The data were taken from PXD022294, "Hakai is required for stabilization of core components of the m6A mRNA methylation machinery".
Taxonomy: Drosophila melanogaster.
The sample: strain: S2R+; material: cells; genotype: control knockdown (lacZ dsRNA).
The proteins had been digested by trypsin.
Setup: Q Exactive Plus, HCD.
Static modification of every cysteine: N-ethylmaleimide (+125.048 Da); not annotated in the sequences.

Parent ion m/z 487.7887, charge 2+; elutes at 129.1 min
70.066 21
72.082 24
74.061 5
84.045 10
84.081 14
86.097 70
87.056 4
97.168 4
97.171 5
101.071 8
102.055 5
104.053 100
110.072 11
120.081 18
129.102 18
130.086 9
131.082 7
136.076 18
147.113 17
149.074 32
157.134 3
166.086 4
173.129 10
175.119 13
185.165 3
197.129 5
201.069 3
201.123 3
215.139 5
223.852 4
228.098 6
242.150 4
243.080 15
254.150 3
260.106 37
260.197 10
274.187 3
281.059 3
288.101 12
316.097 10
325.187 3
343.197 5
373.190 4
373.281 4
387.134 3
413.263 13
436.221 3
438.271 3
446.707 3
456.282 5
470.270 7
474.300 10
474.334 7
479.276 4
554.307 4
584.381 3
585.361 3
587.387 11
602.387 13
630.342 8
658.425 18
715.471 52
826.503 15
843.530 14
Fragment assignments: 74.061 is imm. T | 84.045 is imm. Q-17 | 84.081 is imm. K-17 | 86.097 is imm. L/I | 101.071 is imm. Q | 104.053 is imm. M | 129.102 is y1-18 | 130.086 is y1-17 | 147.113 is y1 | 197.129 is internal-TL-18 | 215.139 is internal-TL | 242.150 is internal-QL | 243.080 is b2-17 | 260.106 is b2 | 260.197 is y2 | 325.187 is internal-LQT-18 | 343.197 is internal-LQT | 373.190 is b3 | 373.281 is y3 | 413.263 is y7-18^2 | 456.282 is internal-LQTL | 474.334 is y4 | 479.276 is precursor-17^2 | 584.381 is y5-18 | 585.361 is y5-17 | 602.387 is y5 | 715.471 is y6 | 826.503 is y7-17 | 843.530 is y7
Ranked matches:
  MQLQTLLK: near certain, 99%
Mods: none; Chemical formula: C43H79N11O12S; Theoretical neutral mass: 973.5630 Da; Precursor mass error: -0.2 ppm; Intensity explained: 61%; Backbone bonds with an ion: 7 of 7; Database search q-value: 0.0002; Species: Drosophila melanogaster; Observed mass: 973.563 Da; Order not shown by the fragments: none